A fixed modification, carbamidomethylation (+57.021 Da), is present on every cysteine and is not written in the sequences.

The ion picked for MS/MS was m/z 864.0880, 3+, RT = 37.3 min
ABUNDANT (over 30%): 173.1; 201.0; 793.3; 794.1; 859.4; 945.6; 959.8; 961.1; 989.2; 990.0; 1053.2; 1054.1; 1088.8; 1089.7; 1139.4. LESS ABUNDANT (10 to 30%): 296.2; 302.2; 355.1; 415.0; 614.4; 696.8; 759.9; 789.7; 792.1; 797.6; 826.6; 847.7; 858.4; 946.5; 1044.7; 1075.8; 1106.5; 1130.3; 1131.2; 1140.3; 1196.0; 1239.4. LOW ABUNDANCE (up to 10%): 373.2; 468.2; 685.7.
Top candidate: ISITAQSSTDSAHESFTAAEGPARR (90%)
Chemical formula: C107H172N34O41
Error: +0.1 ppm
Cleavages seen: 8 of 24
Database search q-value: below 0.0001
Source protein: Disks large-associated protein 3 (Dlgap3, Q6PFD5)
Neutral mass: 2589.242 Da
Matched peaks: 1075.8: y10 | 945.6: y18^2 | 989.2: y19^2 | 1053.2: y20^2 | 1088.8: y21^2 | 1139.4: y22^2 | 759.9: y22^3 | 1196.0: y23^2 | 797.6: y23^3 | 1239.4: y24^2 | 826.6: y24^3 | 201.0: b2 | 415.0: b4 | 614.4: b6 | 296.2: b3-H2O | 468.2: b5-H2O | 173.1: a2 | 1130.3: y22-H2O^2 or b23^2 | 858.4: precursor-H2O^3

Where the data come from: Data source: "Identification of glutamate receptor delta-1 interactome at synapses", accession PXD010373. The sample originates from Mus musculus. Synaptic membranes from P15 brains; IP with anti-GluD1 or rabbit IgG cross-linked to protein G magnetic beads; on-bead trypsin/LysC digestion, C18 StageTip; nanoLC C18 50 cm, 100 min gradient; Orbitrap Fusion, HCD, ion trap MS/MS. Digestion enzyme: trypsin. The instrument in this experiment was Orbitrap Fusion Lumos; ions were fragmented by HCD. Low-resolution MS/MS; allow 0.5 m/z on fragment masses.